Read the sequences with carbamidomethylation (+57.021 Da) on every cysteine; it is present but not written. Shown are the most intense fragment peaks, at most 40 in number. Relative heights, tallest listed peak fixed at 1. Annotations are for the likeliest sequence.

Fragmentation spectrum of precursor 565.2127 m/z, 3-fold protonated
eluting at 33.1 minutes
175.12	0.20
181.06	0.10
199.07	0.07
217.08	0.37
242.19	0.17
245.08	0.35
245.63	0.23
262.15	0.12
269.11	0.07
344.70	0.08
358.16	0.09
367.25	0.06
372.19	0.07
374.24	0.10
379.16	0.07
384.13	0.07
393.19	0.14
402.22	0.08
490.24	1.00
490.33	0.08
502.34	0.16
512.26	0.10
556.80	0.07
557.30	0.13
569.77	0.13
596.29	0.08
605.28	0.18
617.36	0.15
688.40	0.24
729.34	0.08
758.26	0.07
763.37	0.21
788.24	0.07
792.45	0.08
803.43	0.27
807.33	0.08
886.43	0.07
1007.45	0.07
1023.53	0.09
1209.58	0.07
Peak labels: 175.12 = y1, 262.15 = y2, 393.19 = y3, 490.24 = y4, 245.63 = y4^2+, 807.33 = y7, 758.26 = b6, 384.13 = int(DMH)
Top candidate: VDMHCDESDDPMSR (0.99)
Formula: C64H100N20O28S3
Share of listed intensity explained: 32%
Observed mass: 1692.616 Da
Order not shown by the fragments: V1-D6, S8-D10

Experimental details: Taxonomy: Cupriavidus metallidurans CH34. Experimental condition: medium: Tris-buffered mineral salt medium with sodium gluconate. Proteins were digested with trypsin. Fragmentation was carried out by HCD, with Orbitrap Exploris 480 as the instrument.